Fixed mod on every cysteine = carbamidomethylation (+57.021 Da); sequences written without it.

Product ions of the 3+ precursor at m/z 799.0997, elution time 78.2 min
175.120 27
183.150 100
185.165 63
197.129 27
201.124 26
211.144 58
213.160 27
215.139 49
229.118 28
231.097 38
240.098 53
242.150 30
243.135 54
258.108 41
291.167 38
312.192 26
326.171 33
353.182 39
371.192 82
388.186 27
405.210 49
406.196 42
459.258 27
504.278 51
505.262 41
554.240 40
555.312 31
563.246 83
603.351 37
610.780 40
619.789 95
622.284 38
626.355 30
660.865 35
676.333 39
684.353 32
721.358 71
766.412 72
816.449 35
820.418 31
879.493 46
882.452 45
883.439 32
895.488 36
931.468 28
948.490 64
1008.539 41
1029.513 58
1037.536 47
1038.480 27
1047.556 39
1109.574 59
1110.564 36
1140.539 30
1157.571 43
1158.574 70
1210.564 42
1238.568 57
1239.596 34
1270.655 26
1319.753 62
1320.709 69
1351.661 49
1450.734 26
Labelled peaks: 291.167: y3; 405.210: y4; 504.278: y5; 603.351: y6; 766.412: y7; 879.493: y8; 1008.539: y9; 1109.574: y10; 243.135: b2; 371.192: b3; 555.312: b5; 626.355: b6; 388.186: y4-NH3; 353.182: b3-H2O; 895.488: b9-H2O; 215.139: a2; 312.192: PLT internal; 406.196: ELY internal
Shortlist:
#1 IEQLAASLSYPLTELYVVNGSK, very high
Modifications: none
Precursor error: +3.8 ppm
Explained intensity: 28%
Cleavages seen: 12 of 21
Measured neutral mass: 2394.277 Da
Residues whose order the peaks leave open: I1-E2, L4-A5, S7-L12, G20-K22

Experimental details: Apparently 1 µg total protein injected on a Q Exactive with a 12 cm column at room temperature; acetic acid may have been used in extraction. The digest was prepared with trypsin. Ions fragmented via HCD.